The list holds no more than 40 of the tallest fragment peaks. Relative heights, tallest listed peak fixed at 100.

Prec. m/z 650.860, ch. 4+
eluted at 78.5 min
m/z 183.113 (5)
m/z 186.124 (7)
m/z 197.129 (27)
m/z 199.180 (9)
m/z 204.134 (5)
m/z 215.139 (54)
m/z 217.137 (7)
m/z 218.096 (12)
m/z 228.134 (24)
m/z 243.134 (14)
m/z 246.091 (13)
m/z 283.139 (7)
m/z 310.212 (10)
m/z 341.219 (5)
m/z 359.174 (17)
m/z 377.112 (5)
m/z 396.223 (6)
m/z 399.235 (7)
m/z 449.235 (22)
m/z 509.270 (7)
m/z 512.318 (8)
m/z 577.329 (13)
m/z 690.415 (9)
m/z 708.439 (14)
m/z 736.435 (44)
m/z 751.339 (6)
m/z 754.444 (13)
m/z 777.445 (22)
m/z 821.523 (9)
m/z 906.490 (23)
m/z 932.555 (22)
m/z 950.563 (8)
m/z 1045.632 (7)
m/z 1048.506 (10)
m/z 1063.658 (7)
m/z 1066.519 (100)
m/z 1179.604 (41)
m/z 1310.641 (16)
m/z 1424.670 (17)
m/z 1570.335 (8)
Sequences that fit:
1. EILNGKVPVLLNMIC[Carbamidomethyl]ESLKGSTGK (99%)
Modifications: carbamidomethylation on C15
Cleavages seen: 13 of 23
Protein: Glutathione S-transferase class-mu 28 kDa isozyme (GST28, P09792)
Protein positions: 126-149
Neutral mass: 2599.411 Da
Residues whose order the peaks leave open: E1-I2, L3-V7, P8-V9, L11-N12, G20-T22, G23-K24
Annotated peaks: {"y(2)-H2O+": 186.124, "VP internal": 197.129, "y(2)+": 204.134, "a(2)+": 215.139, "NM-CO internal": 218.096, "LN internal": 228.134, "b(2)+": 243.134, "NM internal": 246.091, "PVL internal": 310.212, "ILN internal": 341.219, "LNM internal": 359.174, "C[Carbamidomethyl]ES internal": 377.112, "NGKV internal": 399.235, "y(5)+": 449.235, "b(5)-H2O+": 509.270, "y(6)+": 577.329, "y(7)+": 690.415, "b(7)-H2O+": 736.435, "b(7)+": 754.444, "y(8)+": 777.445, "y(9)+": 906.490, "b(9)-H2O+": 932.555, "b(9)+": 950.563, "b(10)-H2O+": 1045.632, "y(10)-H2O+": 1048.506, "b(10)+": 1063.658, "y(10)+": 1066.519, "y(11)+": 1179.604, "y(12)+": 1310.641}

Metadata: The sample was sourced from Schistosoma mansoni. Sample details: material: esophageal fragment; time: adult, 45 days after mouse infection. Cleaved with trypsin.